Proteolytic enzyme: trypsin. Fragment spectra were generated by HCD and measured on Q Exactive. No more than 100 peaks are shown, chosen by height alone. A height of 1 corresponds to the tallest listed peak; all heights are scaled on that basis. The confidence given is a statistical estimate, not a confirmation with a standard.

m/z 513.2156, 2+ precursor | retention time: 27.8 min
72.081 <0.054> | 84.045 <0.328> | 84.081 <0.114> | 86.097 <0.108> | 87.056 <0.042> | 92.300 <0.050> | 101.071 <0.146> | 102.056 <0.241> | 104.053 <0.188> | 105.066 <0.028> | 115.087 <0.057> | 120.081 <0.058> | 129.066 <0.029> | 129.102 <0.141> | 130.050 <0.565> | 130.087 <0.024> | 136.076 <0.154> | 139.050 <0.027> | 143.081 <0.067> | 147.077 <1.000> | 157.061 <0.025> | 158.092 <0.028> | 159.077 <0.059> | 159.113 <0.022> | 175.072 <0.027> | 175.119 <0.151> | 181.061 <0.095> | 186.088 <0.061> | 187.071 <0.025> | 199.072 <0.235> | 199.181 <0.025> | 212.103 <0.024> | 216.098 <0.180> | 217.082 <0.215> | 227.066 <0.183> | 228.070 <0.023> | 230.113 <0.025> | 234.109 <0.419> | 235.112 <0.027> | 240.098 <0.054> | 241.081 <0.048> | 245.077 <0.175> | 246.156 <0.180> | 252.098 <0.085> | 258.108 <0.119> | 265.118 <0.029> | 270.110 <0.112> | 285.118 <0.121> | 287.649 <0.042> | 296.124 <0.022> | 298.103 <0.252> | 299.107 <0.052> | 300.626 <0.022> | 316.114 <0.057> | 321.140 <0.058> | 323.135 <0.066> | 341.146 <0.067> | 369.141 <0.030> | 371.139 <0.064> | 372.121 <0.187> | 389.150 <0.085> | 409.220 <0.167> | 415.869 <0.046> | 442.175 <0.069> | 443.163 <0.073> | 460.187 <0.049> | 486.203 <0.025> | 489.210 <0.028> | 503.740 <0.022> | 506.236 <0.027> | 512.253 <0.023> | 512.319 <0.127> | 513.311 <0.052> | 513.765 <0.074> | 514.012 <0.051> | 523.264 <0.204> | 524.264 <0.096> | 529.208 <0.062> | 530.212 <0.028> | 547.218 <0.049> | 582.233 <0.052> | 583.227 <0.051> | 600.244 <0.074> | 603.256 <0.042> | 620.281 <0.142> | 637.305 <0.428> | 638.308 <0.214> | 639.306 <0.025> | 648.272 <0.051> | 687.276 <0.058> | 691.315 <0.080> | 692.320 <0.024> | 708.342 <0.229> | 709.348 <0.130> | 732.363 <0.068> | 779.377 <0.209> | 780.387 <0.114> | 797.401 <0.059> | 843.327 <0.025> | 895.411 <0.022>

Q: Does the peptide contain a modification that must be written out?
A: No, there is none to report.

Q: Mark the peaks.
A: y1+ +Q = 147.08; y2+ +S = 234.11; y3+ +S = 321.14; b2+ +QE = 258.11; b3+ +M = 389.15; b4+ +A = 460.19; b5+ +S = 547.22; y1-H2O+ = 129.07; y1-NH3+ = 130.05; y2-H2O+ = 216.10; y2-NH3+ = 217.08; b2-H2O+ = 240.10; b2-NH3+ = 241.08; b3-H2O+ = 371.14; b3-NH3+ = 372.12; b4-H2O+ = 442.18; b4-NH3+ = 443.16; b5-H2O+ = 529.21; b6-H2O+ = 600.24; b7-H2O+ = 687.28; a1+ = 101.07; a2+ = 230.11; E-H2O immonium = 84.05; E immonium = 102.06; M immonium = 104.05; y2+ isotope = 235.11; b5-H2O+ isotope = 530.21

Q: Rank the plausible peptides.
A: QEMASASSSQ
Conf.: 99%

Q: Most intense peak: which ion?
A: That's y1+ at m/z 147.077, in other words the last residue (Q), charge 1+.

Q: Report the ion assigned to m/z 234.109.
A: The peak at m/z 234.109 is assigned to y2+, which represents the last 2 residues (SQ), charge 1+.

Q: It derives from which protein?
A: Heterogeneous nuclear ribonucleoprotein A1 (Hnrnpa1, P49312), residues 184 to 193 (not unique: other genes encoding it, 1).